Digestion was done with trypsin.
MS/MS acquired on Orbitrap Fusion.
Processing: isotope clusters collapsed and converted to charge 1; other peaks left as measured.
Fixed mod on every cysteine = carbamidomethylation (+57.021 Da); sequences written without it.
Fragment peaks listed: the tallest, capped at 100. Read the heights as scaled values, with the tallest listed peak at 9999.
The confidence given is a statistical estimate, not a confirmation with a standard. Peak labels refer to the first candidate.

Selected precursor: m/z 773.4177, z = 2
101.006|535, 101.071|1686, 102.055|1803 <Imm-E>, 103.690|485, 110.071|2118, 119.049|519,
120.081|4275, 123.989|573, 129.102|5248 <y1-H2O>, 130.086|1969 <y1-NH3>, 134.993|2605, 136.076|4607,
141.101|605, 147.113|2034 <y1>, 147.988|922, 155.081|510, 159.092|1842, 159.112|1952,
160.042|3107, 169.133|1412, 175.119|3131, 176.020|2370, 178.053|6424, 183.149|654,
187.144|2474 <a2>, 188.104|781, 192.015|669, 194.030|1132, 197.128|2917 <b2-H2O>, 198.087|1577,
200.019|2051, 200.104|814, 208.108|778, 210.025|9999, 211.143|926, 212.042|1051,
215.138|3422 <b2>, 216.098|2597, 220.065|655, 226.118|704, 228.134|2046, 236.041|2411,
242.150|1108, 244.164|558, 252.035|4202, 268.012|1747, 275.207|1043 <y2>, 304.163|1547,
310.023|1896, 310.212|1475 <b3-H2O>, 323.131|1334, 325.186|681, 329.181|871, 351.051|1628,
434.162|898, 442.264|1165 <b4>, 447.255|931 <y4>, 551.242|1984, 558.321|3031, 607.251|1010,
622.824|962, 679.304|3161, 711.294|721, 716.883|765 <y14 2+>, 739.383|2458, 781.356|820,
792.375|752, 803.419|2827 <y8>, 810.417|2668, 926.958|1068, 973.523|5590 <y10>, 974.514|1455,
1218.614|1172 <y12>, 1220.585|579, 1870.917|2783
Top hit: ITLNMGLGEAVGDKK (99%)
Chemical formula: C66H116N18O22S | Precursor mass error: -1.5 ppm | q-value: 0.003 | Neutral mass: 1544.821 Da | Order not fixed by the main ion series: G6-L7, G8-V11, G12-D13